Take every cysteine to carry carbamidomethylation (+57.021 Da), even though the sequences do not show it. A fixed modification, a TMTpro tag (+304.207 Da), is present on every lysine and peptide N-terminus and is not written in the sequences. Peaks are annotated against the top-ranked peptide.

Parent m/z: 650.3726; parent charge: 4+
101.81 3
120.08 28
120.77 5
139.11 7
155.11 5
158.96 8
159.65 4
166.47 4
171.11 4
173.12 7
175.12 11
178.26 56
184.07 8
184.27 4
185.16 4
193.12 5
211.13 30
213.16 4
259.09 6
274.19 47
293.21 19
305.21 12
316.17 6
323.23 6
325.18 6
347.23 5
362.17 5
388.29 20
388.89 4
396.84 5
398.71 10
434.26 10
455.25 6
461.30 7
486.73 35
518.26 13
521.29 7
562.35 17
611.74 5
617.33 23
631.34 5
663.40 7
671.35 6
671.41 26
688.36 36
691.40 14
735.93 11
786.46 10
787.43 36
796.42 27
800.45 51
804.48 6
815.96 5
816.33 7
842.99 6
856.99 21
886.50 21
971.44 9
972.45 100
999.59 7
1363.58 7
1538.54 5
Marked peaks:
120.08  immonium F
171.11  internal-VA
175.12  y1
185.16  internal-LV-CO
213.16  internal-LV
259.09  internal-EE
274.19  y2
305.21  whole tag
434.26  b1
518.26  y4
521.29  b2
562.35  internal-KE
617.33  y5
631.34  b3-H2O
671.41  b6++
688.36  y6
691.40  internal-KEE
735.93  b7++
787.43  y7
796.42  b4
800.45  b8++
804.48  internal-LKEE
856.99  b9++
886.50  y8
999.59  y9
Shortlist:
1. ESQFLKEELVVAVEDVR, secure
Mods: only the fixed ones; Calculated monoisotopic mass: 2597.4562 Da; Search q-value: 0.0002; Source protein: Catenin alpha-1 (Ctnna1, P26231); Protein positions: 82-98; Protein's organism: Mus musculus; Order taken from the database: Q3-F4, L5-K6, E14-D15

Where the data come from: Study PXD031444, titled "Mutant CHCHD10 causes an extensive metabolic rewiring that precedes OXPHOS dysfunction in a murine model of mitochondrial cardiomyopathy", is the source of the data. Origin (species): Mus musculus. Sample conditions: material: heart. Proteolytic enzyme: trypsin. Measured on Orbitrap Fusion Lumos (HCD).